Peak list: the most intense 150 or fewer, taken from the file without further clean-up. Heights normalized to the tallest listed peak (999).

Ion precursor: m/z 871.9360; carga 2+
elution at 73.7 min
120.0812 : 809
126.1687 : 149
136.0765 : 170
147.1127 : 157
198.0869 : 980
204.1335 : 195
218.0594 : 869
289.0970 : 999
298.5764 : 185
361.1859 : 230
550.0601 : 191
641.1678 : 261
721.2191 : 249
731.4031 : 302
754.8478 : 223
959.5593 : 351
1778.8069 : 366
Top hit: GC(cam)ALFVNYIMQELGK (strong)
Monoisotopic mass: 1741.8531 Da
Precursor error: +2.5 ppm
Cleavages seen: 4 of 14
Source protein: M20/M25/M40 family peptidase (TPE_0674, S5ZST7)
Ion assignments: 289.0970 b3 | 218.0594 b2 | 120.0812 immonium F | 361.1859 internal-FVN | 204.1335 y2 | 136.0765 immonium Y | 147.1127 y1

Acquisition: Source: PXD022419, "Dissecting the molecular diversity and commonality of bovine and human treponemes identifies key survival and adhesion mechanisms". Sample details: organism: Treponema pedis; material: cell pellet. enzyme=trypsin. What were the spectra measured on? Q Exactive.